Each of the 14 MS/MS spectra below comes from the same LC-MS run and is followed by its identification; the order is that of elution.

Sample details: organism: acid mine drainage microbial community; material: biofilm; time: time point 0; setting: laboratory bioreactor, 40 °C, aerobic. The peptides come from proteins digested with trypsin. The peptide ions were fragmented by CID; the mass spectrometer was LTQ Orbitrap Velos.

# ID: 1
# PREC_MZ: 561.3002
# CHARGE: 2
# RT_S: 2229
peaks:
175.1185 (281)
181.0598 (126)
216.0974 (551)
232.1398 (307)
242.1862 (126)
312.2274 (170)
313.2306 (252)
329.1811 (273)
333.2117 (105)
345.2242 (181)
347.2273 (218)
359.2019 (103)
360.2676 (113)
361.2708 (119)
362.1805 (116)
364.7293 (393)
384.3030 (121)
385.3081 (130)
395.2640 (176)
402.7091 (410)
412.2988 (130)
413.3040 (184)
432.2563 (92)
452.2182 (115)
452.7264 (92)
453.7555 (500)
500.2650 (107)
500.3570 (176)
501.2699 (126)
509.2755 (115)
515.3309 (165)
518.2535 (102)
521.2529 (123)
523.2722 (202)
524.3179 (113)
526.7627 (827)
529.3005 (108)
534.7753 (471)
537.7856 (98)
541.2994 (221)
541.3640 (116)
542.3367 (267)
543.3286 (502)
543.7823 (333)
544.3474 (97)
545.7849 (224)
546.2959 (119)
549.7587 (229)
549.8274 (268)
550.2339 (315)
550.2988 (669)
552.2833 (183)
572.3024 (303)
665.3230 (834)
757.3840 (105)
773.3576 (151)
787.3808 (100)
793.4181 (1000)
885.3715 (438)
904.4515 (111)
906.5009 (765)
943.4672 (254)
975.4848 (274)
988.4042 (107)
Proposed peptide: SQIKDANFAK (0.99)
Assigned peaks: 793.4181 -> y7, 665.3230 -> y6, 906.5009 -> y8, 550.2988 -> y5, 216.0974 -> b2, 453.7555 -> y8 2+, 572.3024 -> b5, 975.4848 -> b9, 329.1811 -> b3, 509.2755 -> y9-NH3 2+, 904.4515 -> b8, 757.3840 -> b7, 452.7264 -> b8 2+

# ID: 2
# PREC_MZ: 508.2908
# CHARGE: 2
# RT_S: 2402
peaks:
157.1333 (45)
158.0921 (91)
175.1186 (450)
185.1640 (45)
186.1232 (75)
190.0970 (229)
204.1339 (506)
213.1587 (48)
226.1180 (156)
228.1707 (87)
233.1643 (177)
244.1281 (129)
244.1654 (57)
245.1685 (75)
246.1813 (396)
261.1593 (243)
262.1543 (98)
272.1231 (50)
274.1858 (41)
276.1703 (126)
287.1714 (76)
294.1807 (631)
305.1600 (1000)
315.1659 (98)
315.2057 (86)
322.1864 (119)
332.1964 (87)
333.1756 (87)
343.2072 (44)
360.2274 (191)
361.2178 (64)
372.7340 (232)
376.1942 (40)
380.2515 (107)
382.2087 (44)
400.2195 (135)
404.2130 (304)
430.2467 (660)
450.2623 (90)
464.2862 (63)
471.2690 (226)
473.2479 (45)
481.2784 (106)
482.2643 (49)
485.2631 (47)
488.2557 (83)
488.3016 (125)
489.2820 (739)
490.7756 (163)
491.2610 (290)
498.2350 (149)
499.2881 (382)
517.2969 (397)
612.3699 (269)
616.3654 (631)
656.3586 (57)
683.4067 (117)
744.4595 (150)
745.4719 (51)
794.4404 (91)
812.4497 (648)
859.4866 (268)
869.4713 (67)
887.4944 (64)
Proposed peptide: GVDKVLAEGK (0.99)
Assigned peaks: 430.2467 -> y8 2+, 812.4497 -> b8, 616.3654 -> y6, 204.1339 -> y2, 517.2969 -> y5, 499.2881 -> b5, 404.2130 -> y4, 612.3699 -> b6, 859.4866 -> y8, 372.7340 -> y7 2+, 471.2690 -> y9-NH3 2+, 744.4595 -> y7, 400.2195 -> b4, 244.1281 -> a3, 683.4067 -> b7, 481.2784 -> b5-H2O, 315.1659 -> y3-H2O, 794.4404 -> b8-H2O, 228.1707 -> internal KV, 333.1756 -> y3, 186.1232 -> y2-H2O, 869.4713 -> b9, 272.1231 -> b3, 482.2643 -> b5-NH3, 213.1587 -> internal VL, 185.1640 -> internal VL-CO, 382.2087 -> b4-H2O

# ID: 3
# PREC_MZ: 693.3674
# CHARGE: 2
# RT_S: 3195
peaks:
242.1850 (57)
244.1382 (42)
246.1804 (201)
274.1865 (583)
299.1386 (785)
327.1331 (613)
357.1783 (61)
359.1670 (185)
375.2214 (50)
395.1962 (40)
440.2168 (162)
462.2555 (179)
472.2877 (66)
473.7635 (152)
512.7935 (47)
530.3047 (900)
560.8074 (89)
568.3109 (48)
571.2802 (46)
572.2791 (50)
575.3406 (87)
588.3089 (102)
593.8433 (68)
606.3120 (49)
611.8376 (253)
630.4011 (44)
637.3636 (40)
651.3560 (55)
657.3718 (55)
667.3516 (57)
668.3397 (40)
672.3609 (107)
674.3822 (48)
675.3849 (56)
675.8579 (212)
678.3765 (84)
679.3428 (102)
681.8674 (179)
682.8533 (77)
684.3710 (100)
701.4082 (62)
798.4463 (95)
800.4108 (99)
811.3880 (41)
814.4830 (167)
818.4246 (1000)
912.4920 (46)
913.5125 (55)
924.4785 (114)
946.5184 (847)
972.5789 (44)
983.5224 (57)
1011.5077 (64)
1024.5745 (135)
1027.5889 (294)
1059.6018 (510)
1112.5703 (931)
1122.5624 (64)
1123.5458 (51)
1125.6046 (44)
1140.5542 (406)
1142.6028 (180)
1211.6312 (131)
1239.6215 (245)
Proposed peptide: YYIKENLSEVK (0.99)
Assigned peaks: 818.4246 -> y7, 530.3047 -> y9 2+, 946.5184 -> y8, 299.1386 -> a2, 327.1331 -> b2, 1059.6018 -> y9, 1140.5542 -> b9, 611.8376 -> y10 2+, 1239.6215 -> b10, 246.1804 -> y2, 462.2555 -> y4, 440.2168 -> b3, 473.7635 -> y8 2+, 1211.6312 -> a10, 924.4785 -> b7, 672.3609 -> y6-NH3, 679.3428 -> b5-H2O, 800.4108 -> y7-H2O, 575.3406 -> y5, 1011.5077 -> b8, 357.1783 -> internal ENL, 242.1850 -> internal IK, 983.5224 -> a8, 375.2214 -> y3, 568.3109 -> b4

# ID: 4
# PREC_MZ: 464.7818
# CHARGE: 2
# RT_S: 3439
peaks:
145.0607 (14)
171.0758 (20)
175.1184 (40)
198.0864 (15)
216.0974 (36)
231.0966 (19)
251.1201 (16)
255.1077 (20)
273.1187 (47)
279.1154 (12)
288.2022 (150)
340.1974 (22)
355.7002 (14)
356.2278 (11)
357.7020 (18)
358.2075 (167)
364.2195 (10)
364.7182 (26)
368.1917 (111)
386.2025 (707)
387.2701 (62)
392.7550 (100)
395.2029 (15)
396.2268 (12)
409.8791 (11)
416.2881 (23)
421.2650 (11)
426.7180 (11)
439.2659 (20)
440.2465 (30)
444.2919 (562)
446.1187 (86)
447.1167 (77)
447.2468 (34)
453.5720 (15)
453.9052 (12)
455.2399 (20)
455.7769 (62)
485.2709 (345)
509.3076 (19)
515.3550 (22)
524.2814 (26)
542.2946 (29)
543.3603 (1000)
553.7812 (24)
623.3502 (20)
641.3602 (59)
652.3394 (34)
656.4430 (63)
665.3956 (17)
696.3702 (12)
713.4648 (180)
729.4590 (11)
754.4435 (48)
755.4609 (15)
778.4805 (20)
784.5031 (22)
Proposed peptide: SGAGIVGVIR (0.99)
Assigned peaks: 543.3603 -> y5, 386.2025 -> b5, 444.2919 -> y4, 485.2709 -> b6, 713.4648 -> y7, 358.2075 -> a5, 288.2022 -> y2, 368.1917 -> b5-H2O, 392.7550 -> y8 2+, 656.4430 -> y6, 387.2701 -> y3, 455.7769 -> prec-H2O 2+, 641.3602 -> b8, 754.4435 -> b9, 273.1187 -> b4, 175.1184 -> y1, 216.0974 -> b3, 542.2946 -> b7, 524.2814 -> b7-H2O, 784.5031 -> y8, 255.1077 -> b4-H2O, 623.3502 -> b8-H2O, 198.0864 -> b3-H2O, 145.0607 -> b2, 421.2650 -> y9 2+

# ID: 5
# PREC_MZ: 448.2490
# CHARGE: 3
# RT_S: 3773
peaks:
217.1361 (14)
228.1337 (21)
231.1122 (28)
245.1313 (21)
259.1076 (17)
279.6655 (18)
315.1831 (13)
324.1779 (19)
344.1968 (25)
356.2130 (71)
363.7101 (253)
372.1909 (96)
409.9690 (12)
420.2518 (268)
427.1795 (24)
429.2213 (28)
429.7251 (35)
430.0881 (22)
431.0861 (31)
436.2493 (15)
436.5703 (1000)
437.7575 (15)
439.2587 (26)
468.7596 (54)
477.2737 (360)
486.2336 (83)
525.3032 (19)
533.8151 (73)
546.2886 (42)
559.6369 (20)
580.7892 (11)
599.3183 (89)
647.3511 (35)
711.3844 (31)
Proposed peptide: EFLNLPAPDKKA (0.99)
Assigned peaks: 477.2737 -> y9 2+, 420.2518 -> y8 2+, 363.7101 -> y7 2+, 372.1909 -> b3-H2O, 599.3183 -> b5-H2O, 486.2336 -> b4-H2O, 533.8151 -> y10 2+, 356.2130 -> y10 3+, 468.7596 -> y9-NH3 2+, 228.1337 -> internal LN, 525.3032 -> y10-NH3 2+, 279.6655 -> y5 2+, 259.1076 -> b2-H2O, 315.1831 -> y6 2+

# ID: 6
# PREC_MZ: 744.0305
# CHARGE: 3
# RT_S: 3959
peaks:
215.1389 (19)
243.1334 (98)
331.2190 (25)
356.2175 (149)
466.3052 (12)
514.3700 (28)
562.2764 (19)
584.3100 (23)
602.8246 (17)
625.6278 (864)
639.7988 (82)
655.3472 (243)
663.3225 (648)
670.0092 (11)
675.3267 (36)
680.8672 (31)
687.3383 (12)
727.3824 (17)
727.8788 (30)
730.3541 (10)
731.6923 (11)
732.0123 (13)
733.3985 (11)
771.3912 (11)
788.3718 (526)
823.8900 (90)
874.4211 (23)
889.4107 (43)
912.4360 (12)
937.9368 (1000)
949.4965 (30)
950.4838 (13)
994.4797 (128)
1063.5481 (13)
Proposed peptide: LELPMAPEPETPESNRYTR (0.90)
Assigned peaks: 937.9368 -> y16 2+, 625.6278 -> y16 3+, 663.3225 -> y17 3+, 788.3718 -> y13 2+, 655.3472 -> b6, 356.2175 -> b3, 994.4797 -> y17 2+, 243.1334 -> b2, 823.8900 -> y14 2+, 889.4107 -> y15 2+, 675.3267 -> y11 2+, 584.3100 -> b5, 562.2764 -> y9 2+, 215.1389 -> a2

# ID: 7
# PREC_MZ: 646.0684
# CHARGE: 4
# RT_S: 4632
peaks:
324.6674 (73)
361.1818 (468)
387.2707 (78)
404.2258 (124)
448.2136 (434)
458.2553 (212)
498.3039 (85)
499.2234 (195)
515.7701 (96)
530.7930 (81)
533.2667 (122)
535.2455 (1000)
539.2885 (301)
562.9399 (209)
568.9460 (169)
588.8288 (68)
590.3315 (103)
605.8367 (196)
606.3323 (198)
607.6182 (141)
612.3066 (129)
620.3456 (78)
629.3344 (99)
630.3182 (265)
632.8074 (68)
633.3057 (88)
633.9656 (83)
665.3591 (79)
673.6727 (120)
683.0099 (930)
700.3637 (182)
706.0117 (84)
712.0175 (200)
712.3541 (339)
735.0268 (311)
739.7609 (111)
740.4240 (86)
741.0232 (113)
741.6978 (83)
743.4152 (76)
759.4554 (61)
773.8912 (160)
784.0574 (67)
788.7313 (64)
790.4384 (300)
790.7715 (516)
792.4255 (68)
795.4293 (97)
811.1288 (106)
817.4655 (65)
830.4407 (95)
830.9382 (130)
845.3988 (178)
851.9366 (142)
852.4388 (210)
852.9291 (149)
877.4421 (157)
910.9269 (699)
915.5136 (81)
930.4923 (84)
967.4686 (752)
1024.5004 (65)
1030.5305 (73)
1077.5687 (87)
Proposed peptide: LAHEITPDPSDRELDMLLSSGER (0.90)
Assigned peaks: 535.2455 -> y5, 683.0099 -> b18 3+, 967.4686 -> b17 2+, 910.9269 -> b16 2+, 361.1818 -> y3, 448.2136 -> y4, 712.3541 -> b19 3+ 13C, 630.3182 -> y6-H2O, 712.0175 -> b19 3+, 845.3988 -> b15 2+, 568.9460 -> y15 3+, 877.4421 -> b8, 607.6182 -> b16 3+, 741.0232 -> b20 3+, 665.3591 -> b6, 324.6674 -> y6 2+

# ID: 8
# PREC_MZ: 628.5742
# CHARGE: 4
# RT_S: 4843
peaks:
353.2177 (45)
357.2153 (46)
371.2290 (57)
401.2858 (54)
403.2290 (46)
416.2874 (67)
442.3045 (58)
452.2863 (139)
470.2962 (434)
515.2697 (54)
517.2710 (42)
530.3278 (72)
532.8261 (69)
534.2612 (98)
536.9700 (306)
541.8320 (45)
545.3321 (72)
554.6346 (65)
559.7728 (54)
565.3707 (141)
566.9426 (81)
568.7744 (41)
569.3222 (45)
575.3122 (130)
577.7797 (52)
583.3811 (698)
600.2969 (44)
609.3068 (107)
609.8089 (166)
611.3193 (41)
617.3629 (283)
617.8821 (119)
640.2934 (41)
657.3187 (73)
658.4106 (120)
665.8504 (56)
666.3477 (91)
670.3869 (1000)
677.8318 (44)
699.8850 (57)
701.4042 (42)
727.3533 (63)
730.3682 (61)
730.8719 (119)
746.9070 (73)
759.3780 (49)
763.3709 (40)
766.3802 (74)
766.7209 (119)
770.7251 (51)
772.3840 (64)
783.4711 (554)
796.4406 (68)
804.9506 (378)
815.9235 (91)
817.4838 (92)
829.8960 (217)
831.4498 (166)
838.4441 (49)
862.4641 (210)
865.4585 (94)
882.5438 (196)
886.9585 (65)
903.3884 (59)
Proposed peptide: TLAENAGMDPINTLISLKSEHEK (0.90)
Assigned peaks: 804.9506 -> y14 2+, 536.9700 -> y14 3+, 862.4641 -> y15 2+, 575.3122 -> y15 3+, 766.7209 -> y21 3+ 13C, 766.3802 -> y21 3+, 657.3187 -> b7, 796.4406 -> y14-NH3 2+, 903.3884 -> b9, 699.8850 -> y12 2+, 600.2969 -> b6, 640.2934 -> b7-NH3

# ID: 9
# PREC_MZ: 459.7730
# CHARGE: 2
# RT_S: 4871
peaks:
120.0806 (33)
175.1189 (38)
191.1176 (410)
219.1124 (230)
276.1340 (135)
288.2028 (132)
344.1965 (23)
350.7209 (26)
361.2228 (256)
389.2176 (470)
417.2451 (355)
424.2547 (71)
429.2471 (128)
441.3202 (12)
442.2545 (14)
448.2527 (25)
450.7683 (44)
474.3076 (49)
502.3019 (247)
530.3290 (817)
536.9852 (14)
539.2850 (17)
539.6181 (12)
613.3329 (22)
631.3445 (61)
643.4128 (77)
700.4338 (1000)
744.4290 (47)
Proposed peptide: AFGLLELR (0.99)
Assigned peaks: 700.4338 -> y6, 530.3290 -> y4, 389.2176 -> b4, 191.1176 -> a2, 417.2451 -> y3, 361.2228 -> a4, 502.3019 -> b5, 219.1124 -> b2, 276.1340 -> b3, 288.2028 -> y2, 643.4128 -> y5, 424.2547 -> y7 2+, 631.3445 -> b6, 474.3076 -> a5, 744.4290 -> b7, 450.7683 -> prec-H2O 2+, 175.1189 -> y1, 120.0806 -> Imm-F, 350.7209 -> y6 2+, 613.3329 -> b6-H2O

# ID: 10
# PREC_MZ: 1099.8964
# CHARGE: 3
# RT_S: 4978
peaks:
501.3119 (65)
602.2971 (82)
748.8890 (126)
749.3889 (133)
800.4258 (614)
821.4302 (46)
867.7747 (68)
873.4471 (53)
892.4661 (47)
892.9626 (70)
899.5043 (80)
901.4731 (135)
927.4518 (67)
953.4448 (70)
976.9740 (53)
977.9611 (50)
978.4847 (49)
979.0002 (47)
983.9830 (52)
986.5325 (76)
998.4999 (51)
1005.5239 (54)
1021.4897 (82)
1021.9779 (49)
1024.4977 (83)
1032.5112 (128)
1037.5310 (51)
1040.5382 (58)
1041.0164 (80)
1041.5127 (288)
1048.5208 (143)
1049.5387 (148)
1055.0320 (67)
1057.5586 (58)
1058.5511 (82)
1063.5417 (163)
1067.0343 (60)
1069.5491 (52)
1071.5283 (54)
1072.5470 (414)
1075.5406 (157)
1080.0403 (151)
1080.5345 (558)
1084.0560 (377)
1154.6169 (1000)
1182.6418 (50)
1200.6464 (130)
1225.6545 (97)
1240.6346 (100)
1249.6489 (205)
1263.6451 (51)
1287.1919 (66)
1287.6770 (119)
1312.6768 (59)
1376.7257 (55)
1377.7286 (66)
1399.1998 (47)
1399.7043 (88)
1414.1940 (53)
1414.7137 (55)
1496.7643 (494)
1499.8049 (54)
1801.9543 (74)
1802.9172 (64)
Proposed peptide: EITKESLQSAIKDMNLPSSAPASVPSDVLNR (0.90)
Assigned peaks: 1154.6169 -> y11, 800.4258 -> y7, 1496.7643 -> y15, 1072.5470 -> b20 2+, 1249.6489 -> b24 2+, 1063.5417 -> b20-H2O 2+, 1049.5387 -> y20 2+, 901.4731 -> b16 2+, 749.3889 -> y15 2+ 13C, 1200.6464 -> b11, 748.8890 -> y15 2+, 1240.6346 -> b24-H2O 2+, 1225.6545 -> y12, 1399.7043 -> y14, 1041.0164 -> y20-NH3 2+, 899.5043 -> y8, 986.5325 -> y9, 1801.9543 -> b16, 892.9626 -> b16-NH3 2+, 501.3119 -> y4, 1312.6768 -> y13, 1057.5586 -> y10, 1040.5382 -> y10-NH3, 976.9740 -> y19-NH3 2+, 1069.5491 -> b10-H2O, 998.4999 -> b9-H2O, 1182.6418 -> b11-H2O, 892.4661 -> b16-H2O 2+, 1399.1998 -> b27 2+

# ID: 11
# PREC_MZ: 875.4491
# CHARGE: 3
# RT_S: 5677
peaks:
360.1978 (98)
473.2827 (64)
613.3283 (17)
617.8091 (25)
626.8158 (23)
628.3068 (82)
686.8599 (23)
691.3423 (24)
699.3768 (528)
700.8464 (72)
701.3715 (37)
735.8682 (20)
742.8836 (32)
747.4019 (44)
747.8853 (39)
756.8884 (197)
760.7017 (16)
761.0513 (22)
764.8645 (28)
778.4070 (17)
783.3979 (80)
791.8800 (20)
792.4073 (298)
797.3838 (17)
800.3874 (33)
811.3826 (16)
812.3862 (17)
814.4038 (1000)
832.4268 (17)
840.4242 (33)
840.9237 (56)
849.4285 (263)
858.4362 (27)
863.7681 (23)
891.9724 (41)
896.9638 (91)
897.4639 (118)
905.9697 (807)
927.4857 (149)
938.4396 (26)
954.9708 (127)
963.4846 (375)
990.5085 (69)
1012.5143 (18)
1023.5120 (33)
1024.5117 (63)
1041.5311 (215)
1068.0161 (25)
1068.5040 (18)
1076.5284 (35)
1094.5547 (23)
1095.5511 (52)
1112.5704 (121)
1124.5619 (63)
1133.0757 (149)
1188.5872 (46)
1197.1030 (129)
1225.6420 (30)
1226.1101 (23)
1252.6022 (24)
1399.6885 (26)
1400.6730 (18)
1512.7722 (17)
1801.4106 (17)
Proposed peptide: VVEHYPSPETLFLANIDPEIQGR (0.99)
Assigned peaks: 814.4038 -> y7, 905.9697 -> b16 2+, 699.3768 -> y6, 963.4846 -> b17 2+, 792.4073 -> b14 2+, 849.4285 -> b15 2+, 1041.5311 -> y9, 756.8884 -> b13 2+, 1133.0757 -> b20 2+, 927.4857 -> y8, 1197.1030 -> b21 2+, 954.9708 -> b17-NH3 2+, 1112.5704 -> y10, 897.4639 -> b16-NH3 2+, 360.1978 -> y3, 896.9638 -> b16-H2O 2+, 628.3068 -> b5, 783.3979 -> b14-H2O 2+, 990.5085 -> y18-NH3 2+, 473.2827 -> y4, 1024.5117 -> y9-NH3, 1124.5619 -> b20-NH3 2+, 840.9237 -> b15-NH3 2+, 1095.5511 -> y10-NH3, 1188.5872 -> b21-NH3 2+, 747.8853 -> b13-H2O 2+, 1076.5284 -> b19 2+, 840.4242 -> b15-H2O 2+, 1023.5120 -> y9-H2O, 1225.6420 -> y11, 1399.6885 -> b12, 617.8091 -> b11-H2O 2+, 1068.0161 -> b19-NH3 2+, 691.3423 -> b12-H2O 2+, 1094.5547 -> y10-H2O, 626.8158 -> b11 2+, 686.8599 -> y12 2+, 613.3283 -> y11 2+, 812.3862 -> b7, 797.3838 -> y7-NH3, 1512.7722 -> b13

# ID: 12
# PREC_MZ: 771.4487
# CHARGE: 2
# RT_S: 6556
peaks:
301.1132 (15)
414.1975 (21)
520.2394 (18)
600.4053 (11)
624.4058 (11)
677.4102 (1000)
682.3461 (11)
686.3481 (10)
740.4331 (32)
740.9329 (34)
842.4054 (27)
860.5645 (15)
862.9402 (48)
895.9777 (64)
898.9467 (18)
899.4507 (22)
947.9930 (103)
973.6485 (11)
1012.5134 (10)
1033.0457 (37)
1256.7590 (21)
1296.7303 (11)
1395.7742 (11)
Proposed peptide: TSPPADLFLQLLVK (0.99)
Assigned peaks: 677.4102 -> y12 2+, 1256.7590 -> y11, 860.5645 -> y7, 600.4053 -> y5, 682.3461 -> b7, 1296.7303 -> b12, 1395.7742 -> b13, 973.6485 -> y8

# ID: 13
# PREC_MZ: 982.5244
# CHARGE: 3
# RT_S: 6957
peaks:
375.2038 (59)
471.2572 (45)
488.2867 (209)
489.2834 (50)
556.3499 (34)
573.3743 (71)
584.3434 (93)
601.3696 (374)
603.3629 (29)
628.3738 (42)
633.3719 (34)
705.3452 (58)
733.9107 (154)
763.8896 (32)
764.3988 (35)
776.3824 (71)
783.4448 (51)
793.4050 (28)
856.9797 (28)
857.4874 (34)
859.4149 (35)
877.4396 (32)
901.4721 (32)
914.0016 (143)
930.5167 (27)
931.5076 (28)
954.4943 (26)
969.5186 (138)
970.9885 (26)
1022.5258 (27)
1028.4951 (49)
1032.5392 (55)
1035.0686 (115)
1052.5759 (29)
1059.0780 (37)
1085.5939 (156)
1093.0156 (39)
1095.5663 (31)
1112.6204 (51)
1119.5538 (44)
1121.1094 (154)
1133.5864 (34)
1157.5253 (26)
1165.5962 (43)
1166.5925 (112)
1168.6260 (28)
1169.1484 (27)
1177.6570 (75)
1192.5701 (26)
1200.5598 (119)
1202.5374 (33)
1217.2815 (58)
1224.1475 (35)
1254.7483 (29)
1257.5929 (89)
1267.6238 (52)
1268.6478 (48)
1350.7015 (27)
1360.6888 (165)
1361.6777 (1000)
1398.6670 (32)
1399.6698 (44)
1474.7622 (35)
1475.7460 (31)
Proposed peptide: VFESEIATLENFVPDGLLEITPDKIR (0.90)
Assigned peaks: 1085.5939 -> y19 2+, 733.9107 -> y13 2+, 1121.1094 -> y20 2+, 914.0016 -> y16 2+, 969.5186 -> y17-H2O 2+, 1035.0686 -> y18 2+, 1177.6570 -> y21 2+, 776.3824 -> b7, 705.3452 -> b6, 783.4448 -> y14 2+, 1119.5538 -> b10, 628.3738 -> y5, 859.4149 -> b8-H2O, 857.4874 -> y15 2+ 13C, 877.4396 -> b8, 1254.7483 -> y11, 1168.6260 -> y21-H2O 2+, 856.9797 -> y15 2+, 1169.1484 -> y21-NH3 2+

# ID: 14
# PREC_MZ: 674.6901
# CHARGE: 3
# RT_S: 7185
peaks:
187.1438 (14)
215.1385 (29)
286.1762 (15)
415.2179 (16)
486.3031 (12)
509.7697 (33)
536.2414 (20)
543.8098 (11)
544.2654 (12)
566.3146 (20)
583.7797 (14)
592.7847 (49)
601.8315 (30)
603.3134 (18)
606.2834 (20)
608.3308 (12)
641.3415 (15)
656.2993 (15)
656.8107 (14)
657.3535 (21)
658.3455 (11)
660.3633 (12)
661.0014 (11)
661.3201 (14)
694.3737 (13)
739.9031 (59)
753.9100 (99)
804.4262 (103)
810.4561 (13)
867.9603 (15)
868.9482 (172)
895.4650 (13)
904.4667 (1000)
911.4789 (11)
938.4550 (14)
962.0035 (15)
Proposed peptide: TLAEELYALGMDVLAEKR (0.90)
Assigned peaks: 904.4667 -> y16 2+, 868.9482 -> y15 2+, 804.4262 -> y14 2+, 739.9031 -> y13 2+, 509.7697 -> y9 2+, 601.8315 -> y11 2+, 215.1385 -> b2, 657.3535 -> b6, 566.3146 -> y10 2+, 603.3134 -> y16 3+, 415.2179 -> b4, 286.1762 -> b3, 187.1438 -> a2, 895.4650 -> y16-H2O 2+, 544.2654 -> b5